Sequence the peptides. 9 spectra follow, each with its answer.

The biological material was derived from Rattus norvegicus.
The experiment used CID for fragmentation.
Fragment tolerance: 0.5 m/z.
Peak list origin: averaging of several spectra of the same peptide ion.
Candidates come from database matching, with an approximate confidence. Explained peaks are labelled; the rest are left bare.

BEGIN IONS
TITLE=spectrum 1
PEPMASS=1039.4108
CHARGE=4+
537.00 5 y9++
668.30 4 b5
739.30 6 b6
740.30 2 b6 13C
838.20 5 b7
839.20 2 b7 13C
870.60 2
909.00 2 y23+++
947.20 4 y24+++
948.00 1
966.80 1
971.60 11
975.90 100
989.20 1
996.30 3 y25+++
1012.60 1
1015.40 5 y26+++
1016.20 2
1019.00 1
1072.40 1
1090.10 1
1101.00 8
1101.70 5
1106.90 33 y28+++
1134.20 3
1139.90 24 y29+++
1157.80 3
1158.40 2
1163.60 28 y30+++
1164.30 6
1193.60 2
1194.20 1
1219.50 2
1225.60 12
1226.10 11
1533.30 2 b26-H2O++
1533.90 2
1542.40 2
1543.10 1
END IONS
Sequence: C[Pyro-carbamidomethyl]IPQWAVC[Carbamidomethyl]NGFDDC[Carbamidomethyl]RDNSDEQGC[Carbamidomethyl]ESVPC[Carbamidomethyl]HPSGDFR (good)
Mods: cyclised carbamidomethylation on C1, carbamidomethylation on C8, carbamidomethylation on C14, carbamidomethylation on C23 and carbamidomethylation on C28; Theoretical neutral mass: 4153.6142 Da; Backbone bonds with an ion: 8 of 34; Protein: Low-density lipoprotein receptor-related protein 2 (Lrp2, P98158); Location: 3694-3728; Order not shown by the fragments: C1-W5, C8-N9, D13-V26, P27-R35

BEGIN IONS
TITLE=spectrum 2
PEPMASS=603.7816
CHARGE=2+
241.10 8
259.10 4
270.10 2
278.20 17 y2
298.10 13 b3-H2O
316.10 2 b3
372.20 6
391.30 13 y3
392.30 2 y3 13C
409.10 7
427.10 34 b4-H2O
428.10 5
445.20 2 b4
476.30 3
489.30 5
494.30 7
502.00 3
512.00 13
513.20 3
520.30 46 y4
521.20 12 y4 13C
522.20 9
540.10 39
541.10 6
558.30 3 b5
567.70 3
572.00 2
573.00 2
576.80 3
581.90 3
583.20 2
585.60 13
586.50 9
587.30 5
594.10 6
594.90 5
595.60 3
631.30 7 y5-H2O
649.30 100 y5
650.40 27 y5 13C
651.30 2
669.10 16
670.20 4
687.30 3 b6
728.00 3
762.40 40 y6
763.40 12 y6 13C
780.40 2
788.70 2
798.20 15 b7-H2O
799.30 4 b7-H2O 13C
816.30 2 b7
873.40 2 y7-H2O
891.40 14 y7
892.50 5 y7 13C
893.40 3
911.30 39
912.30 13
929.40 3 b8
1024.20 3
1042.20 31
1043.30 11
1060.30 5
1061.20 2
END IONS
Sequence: EGEELEELMK (firm)
Mods: none; Theoretical neutral mass: 1205.5486 Da; Backbone bonds with an ion: 6 of 9; Order not shown by the fragments: E1-E3, M9-K10

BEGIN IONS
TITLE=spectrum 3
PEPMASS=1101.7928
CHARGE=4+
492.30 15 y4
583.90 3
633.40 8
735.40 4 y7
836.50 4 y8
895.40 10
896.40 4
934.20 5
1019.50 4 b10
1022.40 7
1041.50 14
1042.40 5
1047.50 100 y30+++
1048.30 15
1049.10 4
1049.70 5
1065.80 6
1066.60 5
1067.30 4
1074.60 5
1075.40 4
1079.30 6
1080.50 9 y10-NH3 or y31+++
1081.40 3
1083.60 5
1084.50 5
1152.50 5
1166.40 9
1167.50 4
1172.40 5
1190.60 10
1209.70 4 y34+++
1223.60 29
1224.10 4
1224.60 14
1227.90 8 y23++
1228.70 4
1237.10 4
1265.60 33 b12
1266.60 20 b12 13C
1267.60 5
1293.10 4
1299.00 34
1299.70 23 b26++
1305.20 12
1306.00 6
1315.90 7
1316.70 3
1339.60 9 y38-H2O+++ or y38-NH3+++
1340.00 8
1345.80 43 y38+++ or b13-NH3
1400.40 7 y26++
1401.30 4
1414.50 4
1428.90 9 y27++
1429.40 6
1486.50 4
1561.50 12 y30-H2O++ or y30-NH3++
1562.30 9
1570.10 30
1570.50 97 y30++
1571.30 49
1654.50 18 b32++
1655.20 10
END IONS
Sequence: EAGLPPNVIQFVPADGPTFGDTVTSSEHLC[Carbamidomethyl]GINFTGSVPTFK (good)
Mods: carbamidomethylation on C30; Theoretical neutral mass: 4403.1420 Da; Backbone bonds with an ion: 11 of 41; Protein: Delta-1-pyrroline-5-carboxylate dehydrogenase, mitochondrial (Aldh4a1, P0C2X9); Location: 250-291; Order not shown by the fragments: E1-V8, I9-Q10, F11-V12, P13-D15, P17-F19, G20-S26, E27-I32, N33-F34, G36-V38, P39-K42

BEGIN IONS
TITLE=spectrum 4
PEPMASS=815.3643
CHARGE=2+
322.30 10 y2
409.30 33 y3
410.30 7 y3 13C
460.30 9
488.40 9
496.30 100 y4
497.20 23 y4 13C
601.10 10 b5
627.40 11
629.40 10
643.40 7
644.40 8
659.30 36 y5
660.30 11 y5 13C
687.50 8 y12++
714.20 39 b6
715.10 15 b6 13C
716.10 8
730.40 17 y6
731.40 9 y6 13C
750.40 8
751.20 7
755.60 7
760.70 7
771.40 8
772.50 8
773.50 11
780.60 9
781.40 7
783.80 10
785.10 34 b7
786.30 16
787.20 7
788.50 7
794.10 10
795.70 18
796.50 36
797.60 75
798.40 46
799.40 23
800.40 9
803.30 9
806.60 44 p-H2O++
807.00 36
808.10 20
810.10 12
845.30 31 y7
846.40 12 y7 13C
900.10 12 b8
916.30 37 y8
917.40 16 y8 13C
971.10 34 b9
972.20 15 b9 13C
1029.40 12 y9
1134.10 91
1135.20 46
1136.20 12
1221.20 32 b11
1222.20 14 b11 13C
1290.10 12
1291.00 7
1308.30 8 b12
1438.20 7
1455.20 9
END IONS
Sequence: C[Pyro-carbamidomethyl]LSEQIADAYSSFR (firm)
Mods: cyclised carbamidomethylation on C1; Theoretical neutral mass: 1628.7141 Da; Backbone bonds with an ion: 9 of 13; Protein: Torsin-1A-interacting protein 1 (Tor1aip1, Q5PQX1); Location: 424-437; Order not shown by the fragments: C1-L2, S3-Q5, F13-R14

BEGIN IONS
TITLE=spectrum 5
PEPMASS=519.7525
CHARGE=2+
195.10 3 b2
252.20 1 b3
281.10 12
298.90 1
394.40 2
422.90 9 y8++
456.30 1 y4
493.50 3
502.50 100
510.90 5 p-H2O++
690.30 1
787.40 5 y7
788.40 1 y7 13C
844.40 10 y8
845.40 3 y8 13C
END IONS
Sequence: GHGPPHGHSR (good)
Mods: none; Theoretical neutral mass: 1037.4904 Da; Backbone bonds with an ion: 3 of 9; Protein: Histidine-rich glycoprotein (Hrg, Q99PS8); Location: 430-439; Order not shown by the fragments: G1-H2, P4-H6, G7-R10

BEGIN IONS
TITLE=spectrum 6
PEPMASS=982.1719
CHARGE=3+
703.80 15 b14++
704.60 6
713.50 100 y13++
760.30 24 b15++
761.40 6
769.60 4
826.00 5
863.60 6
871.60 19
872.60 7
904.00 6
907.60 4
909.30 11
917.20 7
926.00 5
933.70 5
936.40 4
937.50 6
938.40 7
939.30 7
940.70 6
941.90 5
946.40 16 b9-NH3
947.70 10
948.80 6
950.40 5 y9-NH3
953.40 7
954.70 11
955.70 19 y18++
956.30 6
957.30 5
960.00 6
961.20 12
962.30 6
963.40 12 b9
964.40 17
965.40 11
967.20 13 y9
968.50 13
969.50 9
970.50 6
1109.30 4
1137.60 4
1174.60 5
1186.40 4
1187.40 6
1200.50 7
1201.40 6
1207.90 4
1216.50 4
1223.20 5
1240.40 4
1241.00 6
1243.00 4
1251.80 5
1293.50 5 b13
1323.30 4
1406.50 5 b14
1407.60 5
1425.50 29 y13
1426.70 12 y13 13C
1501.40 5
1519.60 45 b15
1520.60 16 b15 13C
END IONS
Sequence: FTPDTTSNVAAGMLIPPTYPDTPVPTLK (good)
Mods: none; Theoretical neutral mass: 2943.4940 Da; Backbone bonds with an ion: 6 of 27; Protein: D-aspartate oxidase (Ddo, D3ZDM7); Location: 38-65; Order not shown by the fragments: F1-V9, A11-M13, P16-Y19, P20-K28

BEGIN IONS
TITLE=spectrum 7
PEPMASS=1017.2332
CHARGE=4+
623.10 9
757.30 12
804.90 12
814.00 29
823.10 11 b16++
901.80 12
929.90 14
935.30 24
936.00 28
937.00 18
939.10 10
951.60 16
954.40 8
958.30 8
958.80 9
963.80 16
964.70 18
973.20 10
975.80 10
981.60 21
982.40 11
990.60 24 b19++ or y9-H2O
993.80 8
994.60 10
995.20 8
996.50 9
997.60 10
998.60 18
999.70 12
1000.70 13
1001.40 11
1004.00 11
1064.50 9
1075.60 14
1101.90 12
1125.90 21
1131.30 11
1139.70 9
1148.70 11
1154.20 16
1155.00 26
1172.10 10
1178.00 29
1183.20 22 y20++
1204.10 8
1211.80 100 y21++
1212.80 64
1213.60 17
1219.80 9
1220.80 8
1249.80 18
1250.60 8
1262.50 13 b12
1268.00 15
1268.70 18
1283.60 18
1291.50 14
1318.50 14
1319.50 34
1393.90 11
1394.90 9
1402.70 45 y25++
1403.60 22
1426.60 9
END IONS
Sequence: AFTSQASATM[Oxidation]HLPATIGDYTDFYSSLQHATNVGIMFR (firm)
Mods: oxidation on M10; Theoretical neutral mass: 4064.9037 Da; Backbone bonds with an ion: 3 of 36; Protein: Fumarylacetoacetase (Fah, P25093); Location: 106-142; Order not shown by the fragments: A1-L12, P13-I16, D18-R37

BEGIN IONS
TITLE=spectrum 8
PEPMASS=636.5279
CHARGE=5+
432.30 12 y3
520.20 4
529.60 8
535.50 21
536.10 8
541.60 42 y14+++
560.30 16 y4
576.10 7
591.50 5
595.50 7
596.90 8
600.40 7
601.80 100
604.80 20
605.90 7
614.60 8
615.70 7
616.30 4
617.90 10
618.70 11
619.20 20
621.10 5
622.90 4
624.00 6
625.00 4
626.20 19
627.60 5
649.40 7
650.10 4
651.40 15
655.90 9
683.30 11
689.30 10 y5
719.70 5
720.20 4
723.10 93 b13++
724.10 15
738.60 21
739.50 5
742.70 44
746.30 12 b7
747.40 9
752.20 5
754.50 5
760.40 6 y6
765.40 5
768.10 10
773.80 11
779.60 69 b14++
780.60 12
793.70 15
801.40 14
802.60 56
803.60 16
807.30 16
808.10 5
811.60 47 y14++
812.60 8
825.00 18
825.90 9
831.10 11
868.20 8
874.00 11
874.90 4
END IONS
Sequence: GHPEPLDLHLGMFLPTLLHQATAEQQER (good)
Mods: none; Theoretical neutral mass: 3177.6030 Da; Backbone bonds with an ion: 7 of 27; Order not shown by the fragments: G1-D7, L8-F13, P15-T22, Q26-R28

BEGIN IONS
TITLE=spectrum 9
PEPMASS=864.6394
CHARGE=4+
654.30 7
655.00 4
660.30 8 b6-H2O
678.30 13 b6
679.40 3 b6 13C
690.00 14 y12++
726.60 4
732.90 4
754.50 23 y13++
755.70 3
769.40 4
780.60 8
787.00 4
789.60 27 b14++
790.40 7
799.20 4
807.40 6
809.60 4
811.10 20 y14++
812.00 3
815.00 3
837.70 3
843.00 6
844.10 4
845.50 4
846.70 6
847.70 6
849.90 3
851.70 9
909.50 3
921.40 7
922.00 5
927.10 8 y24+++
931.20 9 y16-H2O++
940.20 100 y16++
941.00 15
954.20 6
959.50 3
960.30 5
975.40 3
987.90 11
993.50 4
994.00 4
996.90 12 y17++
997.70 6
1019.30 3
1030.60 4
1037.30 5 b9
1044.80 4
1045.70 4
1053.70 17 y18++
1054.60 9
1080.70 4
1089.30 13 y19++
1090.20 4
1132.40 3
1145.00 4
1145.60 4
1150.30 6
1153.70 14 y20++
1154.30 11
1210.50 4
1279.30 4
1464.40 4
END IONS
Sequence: ADYQTVDDEIEANIEEIEANEEDIGDGFRR (firm)
Mods: none; Theoretical neutral mass: 3454.5284 Da; Backbone bonds with an ion: 10 of 29; Protein: Calpain-2 catalytic subunit (Capn2, Q07009); Location: 507-536; Order not shown by the fragments: A1-V6, D7-E9, A19-R30